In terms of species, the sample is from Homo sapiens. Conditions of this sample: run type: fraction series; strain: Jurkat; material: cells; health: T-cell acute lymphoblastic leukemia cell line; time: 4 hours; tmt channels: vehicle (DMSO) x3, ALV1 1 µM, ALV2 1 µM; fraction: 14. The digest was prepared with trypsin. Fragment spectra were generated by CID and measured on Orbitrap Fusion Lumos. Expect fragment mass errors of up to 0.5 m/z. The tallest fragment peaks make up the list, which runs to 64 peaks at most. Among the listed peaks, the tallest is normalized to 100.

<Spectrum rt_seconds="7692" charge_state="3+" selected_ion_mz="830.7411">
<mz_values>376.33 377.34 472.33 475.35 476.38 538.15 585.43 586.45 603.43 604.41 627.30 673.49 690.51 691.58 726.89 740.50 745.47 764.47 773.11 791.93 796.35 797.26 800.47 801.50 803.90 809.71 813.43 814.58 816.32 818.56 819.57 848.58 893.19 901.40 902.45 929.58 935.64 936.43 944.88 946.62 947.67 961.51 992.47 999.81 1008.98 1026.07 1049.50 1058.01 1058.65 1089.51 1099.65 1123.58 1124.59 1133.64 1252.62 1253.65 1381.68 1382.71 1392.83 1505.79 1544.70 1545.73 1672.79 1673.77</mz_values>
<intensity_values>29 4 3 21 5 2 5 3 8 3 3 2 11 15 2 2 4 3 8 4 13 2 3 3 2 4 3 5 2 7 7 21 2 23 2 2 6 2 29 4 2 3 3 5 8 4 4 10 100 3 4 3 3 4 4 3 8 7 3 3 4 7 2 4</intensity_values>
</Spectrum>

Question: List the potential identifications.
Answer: [TMT6plex]-ELLC[Carbamidomethyl]C[Carbamidomethyl]SMEEYQQSQVK[TMT6plex] (99%)

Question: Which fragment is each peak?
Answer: y1 = 376.33, y1 13C = 377.34, b2 = 472.33, y2 = 475.35, y2 13C = 476.38, y3 = 603.43, y3 13C = 604.41, y4-NH3 = 673.49, y4 = 690.51, b9 2+ = 691.58, b4 = 745.47, y5-H2O = 800.47, y5-NH3 = 801.50, y5 = 818.56, y6-NH3 = 929.58, y6 = 946.62, y6 13C = 947.67, b6 = 992.47, b7 = 1123.58, b8 = 1252.62, b8 13C = 1253.65, b9 = 1381.68, b9 13C = 1382.71, b10 = 1544.70, b11 = 1672.79